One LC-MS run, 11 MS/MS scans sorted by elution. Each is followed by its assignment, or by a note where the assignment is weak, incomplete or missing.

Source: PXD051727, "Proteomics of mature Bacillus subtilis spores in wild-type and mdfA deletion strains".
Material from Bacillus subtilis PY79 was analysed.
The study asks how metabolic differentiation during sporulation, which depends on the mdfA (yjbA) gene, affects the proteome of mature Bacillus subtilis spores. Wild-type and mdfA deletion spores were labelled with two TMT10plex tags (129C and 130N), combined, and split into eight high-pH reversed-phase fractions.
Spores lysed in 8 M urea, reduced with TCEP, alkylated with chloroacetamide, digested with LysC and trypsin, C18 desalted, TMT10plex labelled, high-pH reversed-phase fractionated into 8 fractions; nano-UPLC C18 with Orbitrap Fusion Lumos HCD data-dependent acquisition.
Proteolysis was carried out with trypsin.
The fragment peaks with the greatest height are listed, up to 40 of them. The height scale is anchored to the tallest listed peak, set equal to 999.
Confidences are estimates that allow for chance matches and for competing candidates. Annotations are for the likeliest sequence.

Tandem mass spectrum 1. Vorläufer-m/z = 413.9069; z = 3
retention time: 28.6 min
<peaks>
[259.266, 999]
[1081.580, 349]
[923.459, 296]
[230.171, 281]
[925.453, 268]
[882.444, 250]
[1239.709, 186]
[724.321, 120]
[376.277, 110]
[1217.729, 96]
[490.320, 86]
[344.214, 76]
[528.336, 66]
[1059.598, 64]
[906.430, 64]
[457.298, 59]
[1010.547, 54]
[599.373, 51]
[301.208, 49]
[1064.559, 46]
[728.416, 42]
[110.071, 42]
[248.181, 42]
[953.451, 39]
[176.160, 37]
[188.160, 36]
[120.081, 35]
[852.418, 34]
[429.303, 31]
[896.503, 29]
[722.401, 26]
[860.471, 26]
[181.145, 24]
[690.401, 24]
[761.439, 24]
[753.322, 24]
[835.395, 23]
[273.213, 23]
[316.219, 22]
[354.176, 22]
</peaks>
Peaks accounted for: 376.28 -> y1, 490.32 -> y3, 896.50 -> y7, 344.21 -> b1, 457.30 -> b2, 528.34 -> b3, 599.37 -> b4, 316.22 -> a1, 429.30 -> a2, 1239.71 -> p, 230.17 -> cleaved tag
Candidate: [TMT6plex]-NLAAEGGK[TMT6plex] with a sodium ion in place of a proton (+21.982 Da) (unlocalised)
Assignment confidence: possible, 40%
Neutral mass: 1238.699 Da

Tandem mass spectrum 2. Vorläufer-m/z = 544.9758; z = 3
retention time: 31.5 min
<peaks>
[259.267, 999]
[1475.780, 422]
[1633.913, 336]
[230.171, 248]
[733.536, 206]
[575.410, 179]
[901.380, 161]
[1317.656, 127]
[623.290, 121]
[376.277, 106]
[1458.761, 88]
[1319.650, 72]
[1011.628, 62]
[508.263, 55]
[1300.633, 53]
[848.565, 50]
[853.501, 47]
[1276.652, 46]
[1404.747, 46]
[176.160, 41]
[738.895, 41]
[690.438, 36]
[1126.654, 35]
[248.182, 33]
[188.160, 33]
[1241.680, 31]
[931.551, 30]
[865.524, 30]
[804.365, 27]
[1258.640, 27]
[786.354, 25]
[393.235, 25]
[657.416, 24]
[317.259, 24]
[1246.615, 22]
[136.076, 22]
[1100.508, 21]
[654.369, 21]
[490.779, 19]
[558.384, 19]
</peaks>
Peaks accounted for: 657.42 -> y5, 393.24 -> y7++, 230.17 -> cleaved tag
Candidate: [TMT6plex]-EESNRAGNVLRR at M+3
Assignment confidence: possible, 60%
Not ruled out: [TMT6plex]-YYDNDK[TMT6plex]K[TMT6plex], unlikely, 15%
Neutral mass: 1631.906 Da (M+3 peak)

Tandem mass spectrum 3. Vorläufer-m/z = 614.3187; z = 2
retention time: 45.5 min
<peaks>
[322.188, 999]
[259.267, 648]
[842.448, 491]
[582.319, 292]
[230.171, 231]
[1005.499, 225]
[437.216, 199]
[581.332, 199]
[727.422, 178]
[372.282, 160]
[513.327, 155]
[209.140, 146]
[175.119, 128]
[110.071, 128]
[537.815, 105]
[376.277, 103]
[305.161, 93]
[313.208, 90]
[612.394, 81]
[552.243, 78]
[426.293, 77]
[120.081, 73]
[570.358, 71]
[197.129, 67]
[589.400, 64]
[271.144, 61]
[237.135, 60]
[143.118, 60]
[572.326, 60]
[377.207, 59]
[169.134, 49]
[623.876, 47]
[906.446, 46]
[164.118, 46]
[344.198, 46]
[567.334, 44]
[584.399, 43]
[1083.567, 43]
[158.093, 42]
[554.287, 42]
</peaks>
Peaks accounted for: 175.12 -> y1, 322.19 -> y2, 437.22 -> y3, 552.24 -> y4, 377.21 -> b1, 906.45 -> b6, 158.09 -> y1-NH3, 305.16 -> y2-NH3, 426.29 -> b2-CH4SO, 513.33 -> b3-CH4SO, 612.39 -> b4-CH4SO, 727.42 -> b5-CH4SO, 842.45 -> b6-CH4SO, 582.32 -> p-CH4SO++, 120.08 -> imm. F, 230.17 -> cleaved tag
Candidate: [TMT6plex]-M[Oxidation]ISVN[Deamidated]DFR
Assignment confidence: confident, 99%
Chemical formula: C50[13C]4H87N12[15N]O17S; Precursor mass error: +4.9 ppm; Matched intensity: 55%; Protein's organism: Bacillus subtilis; Neutral mass: 1226.623 Da; Order not fixed by the main ion series: I2-V4

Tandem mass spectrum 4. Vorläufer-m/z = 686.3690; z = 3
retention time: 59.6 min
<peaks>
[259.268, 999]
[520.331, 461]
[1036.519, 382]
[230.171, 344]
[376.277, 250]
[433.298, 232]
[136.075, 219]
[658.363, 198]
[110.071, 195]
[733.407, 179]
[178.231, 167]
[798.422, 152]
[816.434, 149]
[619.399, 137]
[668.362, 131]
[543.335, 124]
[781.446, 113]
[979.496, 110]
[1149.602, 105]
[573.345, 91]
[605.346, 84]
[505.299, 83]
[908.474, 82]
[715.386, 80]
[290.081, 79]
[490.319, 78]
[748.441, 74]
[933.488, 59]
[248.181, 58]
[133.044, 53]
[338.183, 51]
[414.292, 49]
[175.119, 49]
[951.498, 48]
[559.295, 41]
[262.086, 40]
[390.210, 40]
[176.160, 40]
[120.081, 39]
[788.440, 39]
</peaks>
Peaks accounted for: 376.28 -> y1, 433.30 -> y2, 520.33 -> y3, 619.40 -> y4, 748.44 -> y5, 908.47 -> y6, 414.29 -> b2, 543.34 -> b3, 658.36 -> b4, 715.39 -> b5, 816.43 -> b6, 979.50 -> b7, 1036.52 -> b8, 1149.60 -> b9, 798.42 -> b6-H2O, 788.44 -> a6, 951.50 -> a7, 262.09 -> internal C[Carbamidomethyl]E-CO, 290.08 -> internal C[Carbamidomethyl]E, 133.04 -> imm. C(cam), 136.08 -> imm. Y, 230.17 -> cleaved tag
Candidate: [TMT6plex]-AIEN[Deamidated]GTYGIC[Carbamidomethyl]EVSGK[TMT6plex]
Assignment confidence: probable, 90%
Chemical formula: C83[13C]8H147N19[15N]2O30S; Precursor mass error: +14.5 ppm; Matched intensity: 58%; Protein's organism: Bacillus subtilis; Neutral mass: 2056.085 Da; Order not fixed by the main ion series: A1-I2

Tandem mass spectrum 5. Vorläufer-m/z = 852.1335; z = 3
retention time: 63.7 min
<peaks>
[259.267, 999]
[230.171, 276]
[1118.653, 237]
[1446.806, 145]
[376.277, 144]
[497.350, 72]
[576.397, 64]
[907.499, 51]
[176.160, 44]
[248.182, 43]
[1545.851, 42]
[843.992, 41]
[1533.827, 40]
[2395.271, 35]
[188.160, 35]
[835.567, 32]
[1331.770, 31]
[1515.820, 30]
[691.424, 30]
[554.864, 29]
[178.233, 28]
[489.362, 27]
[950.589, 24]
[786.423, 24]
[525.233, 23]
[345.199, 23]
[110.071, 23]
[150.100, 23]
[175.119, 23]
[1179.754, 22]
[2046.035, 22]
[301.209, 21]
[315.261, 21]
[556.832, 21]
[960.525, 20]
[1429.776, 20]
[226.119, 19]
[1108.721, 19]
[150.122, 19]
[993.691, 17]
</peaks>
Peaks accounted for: 376.28 -> y1, 489.36 -> y2, 576.40 -> y3, 691.42 -> y4, 907.50 -> y6, 345.20 -> b1, 1118.65 -> b6, 1331.77 -> b8, 1446.81 -> b9, 1533.83 -> b10, 1429.78 -> b9-NH3, 1515.82 -> b10-H2O, 230.17 -> cleaved tag
Candidate: [TMT6plex]-DK[TMT6plex]LTSDVNDSISEDSIK[TMT6plex] at M+1
Assignment confidence: confident, 99%
Chemical formula: C100[13C]12H188N23[15N]3O40; Matched intensity: 39%; Protein's organism: Bacillus subtilis; Neutral mass: 2553.379 Da (M+1 peak); Order not fixed by the main ion series: K2-D6, V7-N8, S12-E13

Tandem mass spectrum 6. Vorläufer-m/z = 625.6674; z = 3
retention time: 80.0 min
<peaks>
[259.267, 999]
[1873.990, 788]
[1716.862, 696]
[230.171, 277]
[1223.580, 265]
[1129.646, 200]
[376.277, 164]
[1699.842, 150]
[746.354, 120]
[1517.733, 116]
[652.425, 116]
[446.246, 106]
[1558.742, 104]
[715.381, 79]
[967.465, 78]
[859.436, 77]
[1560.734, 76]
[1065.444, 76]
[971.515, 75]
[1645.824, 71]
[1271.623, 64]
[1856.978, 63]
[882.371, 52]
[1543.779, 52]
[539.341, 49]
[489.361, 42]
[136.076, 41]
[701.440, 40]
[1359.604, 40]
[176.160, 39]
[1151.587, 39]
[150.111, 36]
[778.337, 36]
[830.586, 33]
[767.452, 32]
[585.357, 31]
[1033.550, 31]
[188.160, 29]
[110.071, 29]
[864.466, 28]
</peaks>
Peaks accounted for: no ion series assigned
Candidate: unassigned
Neutral mass: 1873.980 Da

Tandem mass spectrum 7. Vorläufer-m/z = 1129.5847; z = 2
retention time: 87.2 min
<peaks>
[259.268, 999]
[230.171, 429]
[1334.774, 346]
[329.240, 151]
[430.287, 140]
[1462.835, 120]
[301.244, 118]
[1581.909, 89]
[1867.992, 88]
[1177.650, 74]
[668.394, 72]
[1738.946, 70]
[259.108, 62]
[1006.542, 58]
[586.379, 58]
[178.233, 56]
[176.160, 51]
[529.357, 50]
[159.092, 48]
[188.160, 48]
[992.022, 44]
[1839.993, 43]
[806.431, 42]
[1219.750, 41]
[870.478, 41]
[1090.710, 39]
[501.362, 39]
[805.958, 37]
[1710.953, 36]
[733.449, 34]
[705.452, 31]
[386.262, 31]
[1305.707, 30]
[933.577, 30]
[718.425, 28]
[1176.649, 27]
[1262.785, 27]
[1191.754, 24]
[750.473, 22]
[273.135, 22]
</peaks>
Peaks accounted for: 329.24 -> b1, 430.29 -> b2, 529.36 -> b3, 586.38 -> b4, 733.45 -> b5, 1090.71 -> b6, 1219.75 -> b7, 1334.77 -> b8, 1462.84 -> b9, 1738.95 -> b11, 1867.99 -> b12, 301.24 -> a1, 501.36 -> a3, 705.45 -> a5, 1191.75 -> a7, 1710.95 -> a11, 1839.99 -> a12, 159.09 -> imm. W, 230.17 -> cleaved tag
Candidate: [TMT6plex]-VTVGFK[TMT6plex]EDQFEENWA at M+1
Assignment confidence: probable, 95%
Chemical formula: C98[13C]8H155N21[15N]2O31; Matched intensity: 50%; Protein's organism: Bacillus subtilis; Neutral mass: 2257.155 Da (M+1 peak); Order not fixed by the main ion series: F10-E11, N13-A15

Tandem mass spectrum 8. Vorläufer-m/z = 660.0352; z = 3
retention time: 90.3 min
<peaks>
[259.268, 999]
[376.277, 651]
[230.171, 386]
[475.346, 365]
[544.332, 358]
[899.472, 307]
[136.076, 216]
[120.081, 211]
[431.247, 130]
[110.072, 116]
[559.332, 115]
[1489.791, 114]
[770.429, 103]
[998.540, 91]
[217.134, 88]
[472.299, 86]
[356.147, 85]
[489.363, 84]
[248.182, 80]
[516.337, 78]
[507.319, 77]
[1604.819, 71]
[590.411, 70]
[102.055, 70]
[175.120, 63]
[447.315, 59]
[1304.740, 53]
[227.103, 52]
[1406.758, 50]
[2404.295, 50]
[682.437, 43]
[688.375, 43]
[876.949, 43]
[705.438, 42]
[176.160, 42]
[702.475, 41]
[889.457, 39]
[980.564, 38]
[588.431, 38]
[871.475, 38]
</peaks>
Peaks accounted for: 376.28 -> y1, 475.35 -> y2, 588.43 -> y3, 702.48 -> y4, 980.56 -> y6, 431.25 -> b2, 544.33 -> b3, 770.43 -> b5, 899.47 -> b6, 998.54 -> b7, 516.34 -> a3, 871.48 -> a6, 227.10 -> internal PE, 356.15 -> internal PEE, 102.06 -> imm. E, 136.08 -> imm. Y, 230.17 -> cleaved tag
Candidate: [TMT6plex]-NSIPEEVYDNLVK[TMT6plex]
Assignment confidence: confident, 99%
Chemical formula: C83[13C]8H146N18[15N]2O28; Precursor mass error: +0.7 ppm; Matched intensity: 54%; Protein's organism: Bacillus subtilis; Neutral mass: 1977.084 Da; Peptide ends: one end was not made by the enzyme; Order not fixed by the main ion series: N1-S2, P4-E5, Y8-D9

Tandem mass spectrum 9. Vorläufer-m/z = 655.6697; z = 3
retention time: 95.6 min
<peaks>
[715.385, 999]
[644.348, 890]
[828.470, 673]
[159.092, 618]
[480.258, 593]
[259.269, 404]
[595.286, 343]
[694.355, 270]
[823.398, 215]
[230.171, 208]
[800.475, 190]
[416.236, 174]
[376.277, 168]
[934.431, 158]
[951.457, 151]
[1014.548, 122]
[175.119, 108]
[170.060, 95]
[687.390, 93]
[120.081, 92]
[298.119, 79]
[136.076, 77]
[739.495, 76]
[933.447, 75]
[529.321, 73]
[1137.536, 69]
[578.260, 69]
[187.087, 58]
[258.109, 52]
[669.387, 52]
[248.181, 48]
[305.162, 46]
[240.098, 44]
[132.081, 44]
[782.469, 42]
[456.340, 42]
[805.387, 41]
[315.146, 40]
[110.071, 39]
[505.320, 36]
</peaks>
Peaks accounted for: 175.12 -> y1, 480.26 -> y4, 595.29 -> y5, 694.36 -> y6, 823.40 -> y7, 951.46 -> y8, 1137.54 -> y9, 416.24 -> b2, 529.32 -> b3, 644.35 -> b4, 715.39 -> b5, 828.47 -> b6, 1014.55 -> b7, 305.16 -> y2-NH3, 578.26 -> y5-NH3, 805.39 -> y7-H2O, 933.45 -> y8-H2O, 934.43 -> y8-NH3, 687.39 -> a5, 800.48 -> a6, 240.10 -> internal QE-H2O, 258.11 -> internal QE, 315.15 -> internal WQ, 120.08 -> imm. F, 159.09 -> imm. W, 230.17 -> cleaved tag
Candidate: [TMT6plex]-ADIDALWQEVN[Deamidated]GTFR
Assignment confidence: confident, 99%
Chemical formula: C85[13C]4H134N21[15N]O28; Precursor mass error: +1.5 ppm; Matched intensity: 84%; Protein's organism: Bacillus subtilis; Neutral mass: 1963.987 Da; Order not fixed by the main ion series: A1-D2, G12-F14

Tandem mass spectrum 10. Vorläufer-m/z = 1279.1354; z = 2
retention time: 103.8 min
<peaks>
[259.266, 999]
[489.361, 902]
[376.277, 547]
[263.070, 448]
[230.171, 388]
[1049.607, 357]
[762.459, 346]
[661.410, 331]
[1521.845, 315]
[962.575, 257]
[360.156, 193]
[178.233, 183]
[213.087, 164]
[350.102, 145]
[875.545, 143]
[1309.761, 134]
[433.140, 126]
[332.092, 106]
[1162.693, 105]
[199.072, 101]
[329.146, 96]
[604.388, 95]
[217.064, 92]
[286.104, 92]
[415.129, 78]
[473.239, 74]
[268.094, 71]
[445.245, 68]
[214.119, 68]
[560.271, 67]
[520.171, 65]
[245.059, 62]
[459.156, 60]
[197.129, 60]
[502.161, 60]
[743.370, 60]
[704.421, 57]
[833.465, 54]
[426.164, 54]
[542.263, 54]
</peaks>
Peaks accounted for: 376.28 -> y1, 489.36 -> y2, 604.39 -> y3, 661.41 -> y4, 762.46 -> y5, 875.55 -> y6, 962.58 -> y7, 1049.61 -> y8, 1162.69 -> y9, 1309.76 -> y10, 1521.85 -> y12, 263.07 -> b2, 350.10 -> b3, 199.07 -> b2-CH4SO, 245.06 -> b2-H2O, 286.10 -> b3-CH4SO, 332.09 -> b3-H2O, 433.14 -> b4-H2O, 520.17 -> b5-H2O, 197.13 -> internal VP, 213.09 -> internal PD, 214.12 -> internal NV, 329.15 -> internal NVD, 360.16 -> internal PDF, 473.24 -> internal PDFL, 560.27 -> internal PDFLS, 230.17 -> cleaved tag
Candidate: M[Oxidation]DSTSANVDVPDFLSSLTGDIK[TMT6plex]
Assignment confidence: confident, 99%
Chemical formula: C106[13C]4H178N25[15N]O41S; Precursor mass error: +3.7 ppm; Matched intensity: 75%; Protein's organism: Bacillus subtilis; Neutral mass: 2556.256 Da; Order not fixed by the main ion series: M1-D2, T4-V10, P11-D12

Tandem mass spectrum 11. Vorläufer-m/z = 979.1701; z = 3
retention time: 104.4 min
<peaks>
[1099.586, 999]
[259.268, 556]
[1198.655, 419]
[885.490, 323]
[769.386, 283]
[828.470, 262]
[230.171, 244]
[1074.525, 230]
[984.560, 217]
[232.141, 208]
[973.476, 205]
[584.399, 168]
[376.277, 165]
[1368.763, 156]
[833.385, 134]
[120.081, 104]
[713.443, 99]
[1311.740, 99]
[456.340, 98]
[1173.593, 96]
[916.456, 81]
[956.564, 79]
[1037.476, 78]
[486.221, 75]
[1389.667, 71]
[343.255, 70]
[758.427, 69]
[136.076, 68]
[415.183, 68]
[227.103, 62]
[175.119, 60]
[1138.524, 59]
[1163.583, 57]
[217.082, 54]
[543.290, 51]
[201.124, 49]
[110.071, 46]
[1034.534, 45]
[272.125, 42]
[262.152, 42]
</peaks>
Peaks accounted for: 175.12 -> y1, 232.14 -> y2, 833.39 -> y7, 1037.48 -> y9, 1138.52 -> y10, 343.26 -> b1, 456.34 -> b2, 584.40 -> b3, 713.44 -> b4, 828.47 -> b5, 885.49 -> b6, 984.56 -> b7, 1099.59 -> b8, 1198.66 -> b9, 1311.74 -> b10, 1368.76 -> b11, 543.29 -> y5-CH4SO, 769.39 -> y7-CH4SO, 916.46 -> y8-CH4SO, 973.48 -> y9-CH4SO, 1074.53 -> y10-CH4SO, 1173.59 -> y11-CH4SO, 1389.67 -> y13-CH4SO, 956.56 -> a7, 201.12 -> internal IS, 217.08 -> internal SE, 227.10 -> internal PE, 272.13 -> internal N[Deamidated]GV, 486.22 -> internal LQEN[Deamidated], 120.08 -> imm. F, 230.17 -> cleaved tag
Candidate: [TMT6plex]-LLQEN[Deamidated]GVDVIGISEVTGFPEIM[Oxidation]DGR at M+1
Assignment confidence: probable, 90%
Chemical formula: C125[13C]4H209N30[15N]O44S; Matched intensity: 82%; Protein's organism: Bacillus subtilis; Neutral mass: 2934.488 Da (M+1 peak); Order not fixed by the main ion series: I12-V15, G17-F18, P19-D23